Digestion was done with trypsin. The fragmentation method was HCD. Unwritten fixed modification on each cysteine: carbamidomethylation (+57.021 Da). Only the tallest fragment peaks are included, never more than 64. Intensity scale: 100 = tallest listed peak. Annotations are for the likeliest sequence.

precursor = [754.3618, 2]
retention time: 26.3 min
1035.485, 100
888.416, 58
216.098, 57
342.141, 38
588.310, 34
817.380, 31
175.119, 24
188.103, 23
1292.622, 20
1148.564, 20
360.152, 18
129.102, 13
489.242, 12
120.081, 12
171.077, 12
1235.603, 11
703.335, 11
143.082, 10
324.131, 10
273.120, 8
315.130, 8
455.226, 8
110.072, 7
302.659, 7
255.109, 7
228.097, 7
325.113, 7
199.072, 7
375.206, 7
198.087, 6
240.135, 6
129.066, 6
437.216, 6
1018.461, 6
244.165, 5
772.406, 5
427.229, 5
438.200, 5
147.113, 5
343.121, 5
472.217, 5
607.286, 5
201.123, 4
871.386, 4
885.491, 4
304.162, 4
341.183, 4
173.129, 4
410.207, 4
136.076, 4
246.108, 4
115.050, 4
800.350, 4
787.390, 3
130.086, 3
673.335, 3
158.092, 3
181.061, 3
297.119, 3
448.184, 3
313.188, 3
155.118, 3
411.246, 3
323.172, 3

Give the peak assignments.
120.081  imm F
158.092  y1-17
173.129  int SI-28
175.119  y1
188.103  a2
198.087  b2-18
199.072  b2-17
201.123  int SI
216.098  b2
228.097  int TGS-18
246.108  int TGS
255.109  b3-18
273.120  b3
297.119  int NAE-18
304.162  y2
315.130  int NAE
342.141  b4-18
360.152  b4
448.184  int FAND
455.226  b5-18
472.217  y4-17
489.242  y4
588.310  y5
673.335  b7-18
703.335  y6
800.350  y7-17
817.380  y7
871.386  y8-17
888.416  y8
1018.461  y9-17
1035.485  y9
1148.564  y10
1235.603  y11
1292.622  y12

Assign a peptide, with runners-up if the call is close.
#1 NTGSIFANDVNAER [0.99]

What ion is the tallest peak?
The peak at m/z 1035.485 belongs to y9, i.e. the last 9 residues (FANDVNAER), charge 1+.